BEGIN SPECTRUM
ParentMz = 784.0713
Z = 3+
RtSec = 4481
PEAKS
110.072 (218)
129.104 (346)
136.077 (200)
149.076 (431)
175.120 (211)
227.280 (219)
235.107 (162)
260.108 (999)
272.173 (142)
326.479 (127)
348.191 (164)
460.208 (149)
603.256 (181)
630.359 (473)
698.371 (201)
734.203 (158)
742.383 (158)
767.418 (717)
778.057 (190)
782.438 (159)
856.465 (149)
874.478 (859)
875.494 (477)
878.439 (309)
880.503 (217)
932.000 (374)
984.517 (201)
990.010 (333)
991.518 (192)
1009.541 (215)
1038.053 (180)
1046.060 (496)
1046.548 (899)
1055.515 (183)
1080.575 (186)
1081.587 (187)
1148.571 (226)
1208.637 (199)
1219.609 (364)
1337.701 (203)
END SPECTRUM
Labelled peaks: 110.072 [imm H] | 175.120 [y1] | 260.108 [b2] | 272.173 [y2] | 603.256 [b5] | 630.359 [y6] | 767.418 [y7] | 778.057 [parent-H2O^3] | 782.438 [y14^2] | 874.478 [y16^2] | 880.503 [y8] | 932.000 [y17^2] | 1009.541 [y9] | 1046.060 [y19^2] | 1080.575 [y10] | 1081.587 [y10 M+1] | 1208.637 [y11]
Peptide matches:
1. MQLDN[Deamidated]PSKVQQAELHTGSLPR, probability 0.98
Formula: C99H164N30O34S
Calculated monoisotopic mass: 2349.1747 Da
Matched intensity: 50%
Bond coverage: 12 of 20
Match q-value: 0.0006
Neutral mass: 2349.192 Da
Order not fixed by the main ion series: M1-Q2, L3-D4, P6-S7, K8-Q10, T16-L19

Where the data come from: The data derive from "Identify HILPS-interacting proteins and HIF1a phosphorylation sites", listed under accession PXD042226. Species of origin: Homo sapiens. Sample details: material: RNA pull-down eluate; treatment: bait: biotinylated antisense HILPS RNA (control). The protease used was trypsin. Acquisition details: instrument Q Exactive, fragmentation HCD.